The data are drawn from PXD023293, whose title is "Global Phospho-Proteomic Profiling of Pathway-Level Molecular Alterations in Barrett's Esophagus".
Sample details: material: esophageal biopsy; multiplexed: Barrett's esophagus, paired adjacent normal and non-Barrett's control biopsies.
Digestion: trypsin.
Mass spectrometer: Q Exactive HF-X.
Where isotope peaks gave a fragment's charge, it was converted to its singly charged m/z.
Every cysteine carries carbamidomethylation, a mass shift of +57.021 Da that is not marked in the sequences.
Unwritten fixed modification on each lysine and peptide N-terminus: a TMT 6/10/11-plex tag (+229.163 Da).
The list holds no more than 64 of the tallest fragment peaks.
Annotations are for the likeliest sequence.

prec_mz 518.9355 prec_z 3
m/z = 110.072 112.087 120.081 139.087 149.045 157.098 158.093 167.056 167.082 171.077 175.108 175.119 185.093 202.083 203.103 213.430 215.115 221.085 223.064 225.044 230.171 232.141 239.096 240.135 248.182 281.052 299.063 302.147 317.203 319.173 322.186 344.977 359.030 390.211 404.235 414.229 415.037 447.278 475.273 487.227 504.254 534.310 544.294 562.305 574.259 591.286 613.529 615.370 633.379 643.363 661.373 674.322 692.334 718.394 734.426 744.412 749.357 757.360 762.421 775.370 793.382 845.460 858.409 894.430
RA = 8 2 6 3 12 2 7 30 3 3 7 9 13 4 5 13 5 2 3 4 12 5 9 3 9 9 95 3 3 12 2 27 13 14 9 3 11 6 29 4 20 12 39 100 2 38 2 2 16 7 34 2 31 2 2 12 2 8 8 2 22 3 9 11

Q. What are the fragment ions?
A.
* 175.119 = y1
* 232.141 = y2
* 319.173 = y3
* 390.211 = y4
* 504.254 = y5
* 591.286 = y6
* 692.334 = y7
* 793.382 = y8
* 894.430 = y9
* 317.203 = b1
* 404.235 = b2
* 475.273 = b3
* 562.305 = b4
* 661.373 = b5
* 762.421 = b6
* 158.093 = y1-NH3
* 215.115 = y2-NH3
* 302.147 = y3-NH3
* 487.227 = y5-NH3
* 574.259 = y6-NH3
* 674.322 = y7-H2O
* 775.370 = y8-H2O
* 544.294 = b4-H2O
* 643.363 = b5-H2O
* 744.412 = b6-H2O
* 845.460 = b7-H2O
* 447.278 = a3
* 534.310 = a4
* 633.379 = a5
* 734.426 = a6
* 175.108 = int. TT-CO
* 185.093 = int. TT-H2O
* 202.083 = int. SN
* 203.103 = int. TT
* 112.087 = imm(R-NH3)
* 230.171 = intact tag

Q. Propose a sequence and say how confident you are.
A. SSASVTTTSNASGR, 99%